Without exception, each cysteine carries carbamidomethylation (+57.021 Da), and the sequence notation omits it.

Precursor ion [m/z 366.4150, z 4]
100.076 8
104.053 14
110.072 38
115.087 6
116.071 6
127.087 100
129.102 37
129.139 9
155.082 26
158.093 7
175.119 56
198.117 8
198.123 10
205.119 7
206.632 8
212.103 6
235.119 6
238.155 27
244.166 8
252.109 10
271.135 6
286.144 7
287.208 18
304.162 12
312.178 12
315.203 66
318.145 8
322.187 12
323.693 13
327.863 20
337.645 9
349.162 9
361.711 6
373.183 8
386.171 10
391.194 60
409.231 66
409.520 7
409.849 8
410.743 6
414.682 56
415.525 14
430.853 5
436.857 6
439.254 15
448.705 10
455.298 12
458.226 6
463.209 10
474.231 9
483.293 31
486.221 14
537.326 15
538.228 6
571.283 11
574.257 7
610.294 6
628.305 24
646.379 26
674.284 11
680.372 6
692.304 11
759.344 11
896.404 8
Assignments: M immonium (104.05); H immonium (110.07); a(2) (127.09); b(2) (155.08); y(1)-17 (158.09); y(1) (175.12); internal-PN (212.10); internal-NH (252.11); y(5)-64^2+ (286.14); y(2) (304.16); y(5)^2+ (318.15); internal-PNH (349.16); y(3)-18 (373.18); b(7)^2+ (386.17); y(3) (391.19); b(8)^2+ (414.68); y(11)^3+ (436.86); b(9)^2+ (463.21); y(4)-64 (474.23); internal-PNHH (486.22); y(4) (538.23); y(5)-64 (571.28); y(6)-64 (628.31); internal-PNHHMG (674.28); y(6) (692.30); y(7)-64 (759.34); y(8)-64 (896.40)
Candidates:
1) GPPNHHMGPM[+15.9949]SER, probability 0.99
PTMs: oxidation on M10
Monoisotopic mass: 1461.6242 Da
Precursor error: +4.6 ppm
Cleavages seen: 7 of 12
Stretches of unproven order: G1-P2, P3-M7

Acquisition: Sample source (organism): Homo sapiens. Recorded for this sample: strain: HEK293; material: cells; fraction: 04. The digest was prepared with trypsin. The data were collected using HCD fragmentation.